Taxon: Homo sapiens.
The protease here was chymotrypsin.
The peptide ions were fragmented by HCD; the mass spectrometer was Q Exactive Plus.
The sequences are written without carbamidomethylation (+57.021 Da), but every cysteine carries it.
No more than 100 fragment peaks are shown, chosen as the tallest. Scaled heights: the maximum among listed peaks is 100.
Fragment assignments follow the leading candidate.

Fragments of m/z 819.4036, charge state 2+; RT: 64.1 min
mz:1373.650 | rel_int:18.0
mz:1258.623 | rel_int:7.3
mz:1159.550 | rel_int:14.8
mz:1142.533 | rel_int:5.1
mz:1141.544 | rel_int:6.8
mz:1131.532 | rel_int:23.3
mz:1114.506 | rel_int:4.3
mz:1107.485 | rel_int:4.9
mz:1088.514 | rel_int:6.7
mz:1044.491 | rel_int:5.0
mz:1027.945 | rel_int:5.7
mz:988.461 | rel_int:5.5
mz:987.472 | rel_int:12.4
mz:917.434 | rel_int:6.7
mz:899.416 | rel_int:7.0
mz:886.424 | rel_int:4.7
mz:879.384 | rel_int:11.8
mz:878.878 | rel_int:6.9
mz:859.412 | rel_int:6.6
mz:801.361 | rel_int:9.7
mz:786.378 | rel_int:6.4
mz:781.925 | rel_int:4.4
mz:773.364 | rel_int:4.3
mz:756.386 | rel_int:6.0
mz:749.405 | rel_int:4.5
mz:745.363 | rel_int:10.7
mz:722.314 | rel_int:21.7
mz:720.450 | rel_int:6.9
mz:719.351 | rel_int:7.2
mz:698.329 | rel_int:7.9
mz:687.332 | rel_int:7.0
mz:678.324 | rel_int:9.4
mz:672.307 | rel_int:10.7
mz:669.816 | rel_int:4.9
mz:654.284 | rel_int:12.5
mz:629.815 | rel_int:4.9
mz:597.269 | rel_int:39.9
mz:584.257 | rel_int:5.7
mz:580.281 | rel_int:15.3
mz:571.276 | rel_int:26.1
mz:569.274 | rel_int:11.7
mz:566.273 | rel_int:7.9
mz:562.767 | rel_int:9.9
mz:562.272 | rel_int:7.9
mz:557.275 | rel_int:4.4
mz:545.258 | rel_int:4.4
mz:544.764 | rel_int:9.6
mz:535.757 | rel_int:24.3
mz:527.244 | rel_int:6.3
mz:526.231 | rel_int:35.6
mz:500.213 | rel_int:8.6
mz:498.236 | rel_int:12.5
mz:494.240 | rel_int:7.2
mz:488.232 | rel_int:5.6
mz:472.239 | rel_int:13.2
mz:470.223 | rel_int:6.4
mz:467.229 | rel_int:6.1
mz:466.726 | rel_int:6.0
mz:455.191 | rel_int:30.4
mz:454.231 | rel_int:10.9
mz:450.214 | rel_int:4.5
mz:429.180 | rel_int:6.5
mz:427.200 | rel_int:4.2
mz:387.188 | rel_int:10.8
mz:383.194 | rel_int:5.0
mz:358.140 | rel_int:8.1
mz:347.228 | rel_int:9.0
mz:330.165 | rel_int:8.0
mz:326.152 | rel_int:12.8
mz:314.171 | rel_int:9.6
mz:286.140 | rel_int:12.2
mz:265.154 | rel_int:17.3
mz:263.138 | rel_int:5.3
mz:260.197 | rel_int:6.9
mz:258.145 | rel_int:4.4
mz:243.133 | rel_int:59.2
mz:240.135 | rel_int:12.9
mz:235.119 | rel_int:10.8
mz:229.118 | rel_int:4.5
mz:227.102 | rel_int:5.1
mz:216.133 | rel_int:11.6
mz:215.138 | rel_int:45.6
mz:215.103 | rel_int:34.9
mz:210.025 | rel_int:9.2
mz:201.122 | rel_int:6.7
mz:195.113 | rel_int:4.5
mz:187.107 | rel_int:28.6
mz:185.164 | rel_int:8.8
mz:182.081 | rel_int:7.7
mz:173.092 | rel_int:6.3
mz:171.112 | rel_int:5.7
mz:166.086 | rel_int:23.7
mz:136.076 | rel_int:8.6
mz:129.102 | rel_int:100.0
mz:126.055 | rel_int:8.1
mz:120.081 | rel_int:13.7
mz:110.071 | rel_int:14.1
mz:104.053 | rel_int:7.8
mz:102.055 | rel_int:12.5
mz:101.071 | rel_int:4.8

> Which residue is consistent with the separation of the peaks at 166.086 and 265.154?
Subtraction gives 99.068, which matches the residue mass of valine (V) (99.068).

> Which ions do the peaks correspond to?
101.07  imm(Q)
102.06  imm(E)
120.08  imm(F)
166.09  y1
215.14  a2
243.13  b2
265.15  y2
286.14  internal AVD
314.17  internal VDV
330.17  b3
387.19  internal TAVD
470.22  b5-H2O
488.23  b5
494.24  b9++
535.76  b10-H2O++
544.76  b10++
571.28  b11-H2O++
580.28  b11++
629.82  b12++
678.32  b13-H2O++
687.33  b13++
745.36  b7
859.41  b8
987.47  b9
1088.51  b10
1141.54  b11-H2O
1142.53  b11-NH3
1159.55  b11
1258.62  b12
1373.65  b13

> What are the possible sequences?
LESSAKENQTAVDVF
Reliability: almost certain

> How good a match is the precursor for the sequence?
Calculated m/z 819.4045 implies an error of -1.1 ppm.